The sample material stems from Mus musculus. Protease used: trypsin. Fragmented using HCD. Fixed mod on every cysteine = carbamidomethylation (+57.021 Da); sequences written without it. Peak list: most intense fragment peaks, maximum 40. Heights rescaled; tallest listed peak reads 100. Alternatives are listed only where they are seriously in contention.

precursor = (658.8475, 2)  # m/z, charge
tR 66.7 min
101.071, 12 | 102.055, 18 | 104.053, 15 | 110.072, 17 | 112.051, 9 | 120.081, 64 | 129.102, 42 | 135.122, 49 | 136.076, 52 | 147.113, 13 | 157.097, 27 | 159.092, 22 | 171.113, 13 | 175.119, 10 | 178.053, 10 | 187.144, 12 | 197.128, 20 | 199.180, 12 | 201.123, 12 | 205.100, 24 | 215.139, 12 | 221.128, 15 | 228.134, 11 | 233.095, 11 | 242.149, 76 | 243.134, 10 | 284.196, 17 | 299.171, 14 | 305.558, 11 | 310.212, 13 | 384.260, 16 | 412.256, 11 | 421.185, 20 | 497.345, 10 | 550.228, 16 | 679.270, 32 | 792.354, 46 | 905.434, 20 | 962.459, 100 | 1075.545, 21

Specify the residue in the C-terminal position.
Residue: aspartate (D).

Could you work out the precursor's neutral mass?
1315.680 Da, obtained as 2 × (m/z − 1.00728).

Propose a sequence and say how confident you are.
AGLLGLLEEMRD (99%)

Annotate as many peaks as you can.
* 421.19 = y3 +MRD
* 550.23 = y4 +E
* 679.27 = y5 +E
* 792.35 = y6 +L
* 905.43 = y7 +L
* 962.46 = y8 +G
* 1075.55 = y9 +L
* 242.15 = b3 +AGL
* 412.26 = b5 +LG
* 101.07 = a2
* 384.26 = a5
* 284.20 = int(GLL)
* 102.06 = Imm-E
* 104.05 = Imm-M